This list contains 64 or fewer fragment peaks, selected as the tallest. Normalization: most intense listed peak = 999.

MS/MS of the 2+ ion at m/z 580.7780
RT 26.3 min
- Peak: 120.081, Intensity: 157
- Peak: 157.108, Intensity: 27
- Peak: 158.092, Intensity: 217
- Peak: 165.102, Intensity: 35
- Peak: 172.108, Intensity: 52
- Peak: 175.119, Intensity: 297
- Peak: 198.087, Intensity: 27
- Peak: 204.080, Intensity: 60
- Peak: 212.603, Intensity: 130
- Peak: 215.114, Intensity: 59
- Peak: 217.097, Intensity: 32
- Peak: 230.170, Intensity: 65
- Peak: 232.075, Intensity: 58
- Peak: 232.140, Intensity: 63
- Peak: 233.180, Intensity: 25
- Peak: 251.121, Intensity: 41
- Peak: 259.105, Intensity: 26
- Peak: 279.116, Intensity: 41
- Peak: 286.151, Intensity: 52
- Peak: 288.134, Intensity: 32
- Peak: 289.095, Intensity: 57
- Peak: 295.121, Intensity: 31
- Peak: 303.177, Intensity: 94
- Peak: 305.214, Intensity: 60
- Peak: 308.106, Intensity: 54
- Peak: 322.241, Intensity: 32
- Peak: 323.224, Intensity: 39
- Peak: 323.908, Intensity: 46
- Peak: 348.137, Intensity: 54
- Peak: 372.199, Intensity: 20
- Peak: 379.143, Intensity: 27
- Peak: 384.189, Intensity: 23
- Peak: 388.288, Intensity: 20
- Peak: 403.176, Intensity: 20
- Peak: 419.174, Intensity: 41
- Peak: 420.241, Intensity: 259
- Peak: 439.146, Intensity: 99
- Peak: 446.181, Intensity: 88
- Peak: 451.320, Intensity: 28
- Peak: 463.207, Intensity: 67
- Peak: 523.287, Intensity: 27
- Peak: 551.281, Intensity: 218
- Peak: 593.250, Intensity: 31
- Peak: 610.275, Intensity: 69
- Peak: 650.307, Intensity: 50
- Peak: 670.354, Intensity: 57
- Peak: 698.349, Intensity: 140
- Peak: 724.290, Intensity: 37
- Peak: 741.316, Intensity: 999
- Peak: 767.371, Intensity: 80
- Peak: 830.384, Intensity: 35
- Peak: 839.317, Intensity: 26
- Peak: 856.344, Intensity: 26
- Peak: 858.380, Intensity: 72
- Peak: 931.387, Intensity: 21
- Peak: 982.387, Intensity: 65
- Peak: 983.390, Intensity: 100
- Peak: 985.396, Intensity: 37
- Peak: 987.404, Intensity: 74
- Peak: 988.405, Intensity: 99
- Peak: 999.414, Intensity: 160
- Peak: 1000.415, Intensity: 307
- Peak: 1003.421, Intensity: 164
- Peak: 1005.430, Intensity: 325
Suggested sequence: [TMTpro]-DMFC[Carbamidomethyl]AGR - 0.99
Calculated mass: 1159.5439 Da; Precursor mass error: -2.1 ppm; Backbone bonds with an ion: 6 of 6; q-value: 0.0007; Order not fixed by the main ion series: none
Peak identities: 120.081 -> imm. F; 157.108 -> y1-H2O; 158.092 -> y1-NH3; 175.119 -> y1; 204.080 -> internal C[Carbamidomethyl]A-CO; 215.114 -> y2-NH3; 232.075 -> internal C[Carbamidomethyl]A; 232.140 -> y2; 251.121 -> internal MF-CO; 279.116 -> internal MF; 286.151 -> y3-NH3; 289.095 -> internal C[Carbamidomethyl]AG; 303.177 -> y3; 305.214 -> whole tag; 308.106 -> internal FC[Carbamidomethyl]; 379.143 -> internal FC[Carbamidomethyl]A; 420.241 -> b1; 439.146 -> internal MFC[Carbamidomethyl]; 446.181 -> y4-NH3; 463.207 -> y4; 523.287 -> a2; 551.281 -> b2; 593.250 -> y5-NH3; 610.275 -> y5; 670.354 -> a3; 698.349 -> b3; 724.290 -> y6-NH3; 741.316 -> y6; 830.384 -> a4; 858.380 -> b4

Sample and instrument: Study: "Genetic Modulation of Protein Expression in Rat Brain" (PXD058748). Origin (species): Rattus norvegicus. Experimental condition: material: whole brain. The protease here was trypsin. Mass spectrometer: Orbitrap Fusion. Fragmentation method: HCD.